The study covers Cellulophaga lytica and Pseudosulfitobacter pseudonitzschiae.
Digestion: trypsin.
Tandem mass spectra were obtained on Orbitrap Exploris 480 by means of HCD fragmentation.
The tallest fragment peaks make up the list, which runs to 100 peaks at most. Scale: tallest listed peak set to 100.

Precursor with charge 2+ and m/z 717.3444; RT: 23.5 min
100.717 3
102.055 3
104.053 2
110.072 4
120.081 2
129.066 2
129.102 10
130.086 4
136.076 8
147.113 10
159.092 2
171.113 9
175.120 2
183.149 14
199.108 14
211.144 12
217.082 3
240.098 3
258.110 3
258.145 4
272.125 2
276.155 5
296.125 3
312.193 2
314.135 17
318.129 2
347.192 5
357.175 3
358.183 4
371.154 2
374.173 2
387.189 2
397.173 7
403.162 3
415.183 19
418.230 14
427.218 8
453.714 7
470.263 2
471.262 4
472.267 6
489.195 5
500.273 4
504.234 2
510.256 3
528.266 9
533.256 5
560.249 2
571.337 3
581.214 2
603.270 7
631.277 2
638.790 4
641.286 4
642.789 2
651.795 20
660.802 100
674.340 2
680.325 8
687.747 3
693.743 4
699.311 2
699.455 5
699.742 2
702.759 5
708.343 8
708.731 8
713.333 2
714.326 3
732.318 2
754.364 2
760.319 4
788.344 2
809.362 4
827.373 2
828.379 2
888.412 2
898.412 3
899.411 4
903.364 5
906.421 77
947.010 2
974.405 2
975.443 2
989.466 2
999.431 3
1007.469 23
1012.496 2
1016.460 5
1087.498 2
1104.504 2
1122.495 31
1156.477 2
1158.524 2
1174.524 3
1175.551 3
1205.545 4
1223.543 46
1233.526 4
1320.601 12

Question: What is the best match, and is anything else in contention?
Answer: IPTDTPEFDAAEK [99%]

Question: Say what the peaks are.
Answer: 102.06 Imm-E, 120.08 Imm-F, 129.10 y1-H2O, 130.09 y1-NH3, 147.11 y1, 171.11 int. PT-CO, 183.15 a2, 199.11 int. PT, 211.14 b2, 217.08 int. TD, 258.11 int. DAA, 258.15 y2-H2O, 272.13 int. AAE, 276.16 y2, 296.13 int. PTD-H2O, 312.19 b3, 314.14 int. PTD, 318.13 int. TDT, 347.19 y3, 374.17 int. PEF, 415.18 int. PTDT, 418.23 y4, 427.22 b4, 453.71 y8++, 489.20 int. PEFD, 500.27 a5, 504.23 y9++, 510.26 b5-H2O, 528.27 b5, 533.26 y5, 603.27 y11-H2O++, 651.80 y12-H2O++, 660.80 y12++, 680.33 y6, 708.34 parent-H2O++, 754.36 b7, 809.36 y7, 888.41 y8-H2O, 906.42 y8, 989.47 y9-H2O, 1007.47 y9, 1016.46 b9, 1087.50 b10, 1122.50 y10, 1158.52 b11, 1223.54 y11, 1320.60 y12

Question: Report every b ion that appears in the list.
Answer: b2, b3, b4, b5, b7, b9, b10 and b11.

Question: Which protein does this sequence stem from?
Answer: succinate dehydrogenase (Celly_1407, F0RHX0, Cellulophaga lytica), residues 498 to 510.